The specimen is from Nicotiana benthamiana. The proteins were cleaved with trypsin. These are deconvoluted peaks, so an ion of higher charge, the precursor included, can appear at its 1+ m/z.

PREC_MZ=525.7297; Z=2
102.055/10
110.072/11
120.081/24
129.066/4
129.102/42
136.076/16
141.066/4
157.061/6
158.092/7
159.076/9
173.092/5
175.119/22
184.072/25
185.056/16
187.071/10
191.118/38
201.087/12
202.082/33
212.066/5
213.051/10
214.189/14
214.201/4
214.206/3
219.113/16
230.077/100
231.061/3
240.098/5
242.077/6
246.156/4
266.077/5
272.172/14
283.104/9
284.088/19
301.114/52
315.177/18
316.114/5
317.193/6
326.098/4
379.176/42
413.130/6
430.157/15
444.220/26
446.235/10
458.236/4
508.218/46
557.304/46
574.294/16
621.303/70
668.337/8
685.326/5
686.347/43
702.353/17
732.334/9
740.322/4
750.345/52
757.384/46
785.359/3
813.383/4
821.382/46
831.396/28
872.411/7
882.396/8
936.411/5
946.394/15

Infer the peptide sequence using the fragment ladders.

For the precursor at m/z 525.7297 in charge state 2+, the neutral mass is 1049.445 Da.

y-ion ladder, read starting at the C-terminus, from H2O plus a proton (19.018):
y1 175.119: +156.101 = R
y3 379.176: +204.057 = perhaps G + M(+15.99) (order unknown)
y4 508.218: +129.042 = E
y5 621.303: +113.085 = L/I
y6 750.345: +129.042 = E
y7 821.382: +71.037 = A
y8 936.411: +115.029 = D
Gap from the last y ion to MH+: 114.04 = N

Start at 1.007 (a proton) and follow the b series from the N-terminus:
b2 230.077: +229.070 = perhaps D + N (order unknown)
b3 301.114: +71.037 = A
b4 430.157: +129.043 = E

Together the steps give NDAELE{204.057}R, with each open stretch written as its mass. L stands for leucine or isoleucine, which have the same mass.

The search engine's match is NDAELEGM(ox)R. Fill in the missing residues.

GM(ox) accounts for the 204.057 gap (calc. 204.057).
Calculated mass 1049.445 Da; observed 1049.445 Da.

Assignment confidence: 0.99
Fragment annotation:
- 102.06: imm E
- 158.09: y(1)-NH3
- 159.08: DA-CO internal
- 173.09: AE-CO internal
- 175.12: y(1)
- 187.07: DA internal
- 201.09: AE internal
- 202.08: a(2)
- 212.07: b(2)-H2O
- 213.05: b(2)-NH3
- 230.08: b(2)
- 283.10: b(3)-H2O
- 284.09: b(3)-NH3
- 301.11: b(3)
- 315.18: y(3)-CH4SO
- 316.11: DAE internal
- 379.18: y(3)
- 413.13: b(4)-NH3
- 430.16: b(4)
- 444.22: y(4)-CH4SO
- 508.22: y(4)
- 557.30: y(5)-CH4SO
- 621.30: y(5)
- 686.35: y(6)-CH4SO
- 732.33: y(6)-H2O
- 750.35: y(6)
- 757.38: y(7)-CH4SO
- 821.38: y(7)
- 872.41: y(8)-CH4SO
- 936.41: y(8)